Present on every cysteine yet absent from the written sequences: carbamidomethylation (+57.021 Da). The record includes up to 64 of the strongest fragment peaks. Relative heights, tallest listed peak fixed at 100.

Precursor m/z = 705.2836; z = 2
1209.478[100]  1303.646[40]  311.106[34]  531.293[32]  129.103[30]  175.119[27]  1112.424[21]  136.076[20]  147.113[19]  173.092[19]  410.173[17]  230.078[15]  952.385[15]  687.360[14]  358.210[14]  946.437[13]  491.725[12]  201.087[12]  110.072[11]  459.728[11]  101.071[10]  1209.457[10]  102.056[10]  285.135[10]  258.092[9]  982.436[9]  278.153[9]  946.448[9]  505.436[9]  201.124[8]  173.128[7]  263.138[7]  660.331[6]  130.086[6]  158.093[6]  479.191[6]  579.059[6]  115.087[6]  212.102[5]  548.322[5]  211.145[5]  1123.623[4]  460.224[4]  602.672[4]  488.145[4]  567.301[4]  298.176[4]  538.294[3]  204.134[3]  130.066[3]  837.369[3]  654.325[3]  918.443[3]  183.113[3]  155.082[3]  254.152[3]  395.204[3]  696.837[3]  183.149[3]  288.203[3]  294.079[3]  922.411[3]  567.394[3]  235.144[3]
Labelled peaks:
102.056 imm E
129.103 y1-H2O
130.086 y1-NH3
147.113 y1
173.092 a2
201.087 b2
278.153 y2
488.145 internal PCDD
837.369 y7
952.385 y8
1112.424 y9
1209.478 y10
Leading candidate: AEPCDDEESVMK (0.99)
Modifications: only the fixed ones
Calculated mass: 1408.5486 Da
Precursor error: +2.8 ppm
From protein: Lysosomal dipeptide transporter MFSD1 (Tb11.02.5200, Q384T5)
Residues: 236-247

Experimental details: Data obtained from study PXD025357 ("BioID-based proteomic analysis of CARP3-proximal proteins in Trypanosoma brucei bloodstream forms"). Taxon: Trypanosoma brucei. Experimental condition: material: cells; time: bloodstream form. Digestion enzyme: trypsin. Run on Q Exactive. Charge deconvolution was applied to those fragments whose charge was readable.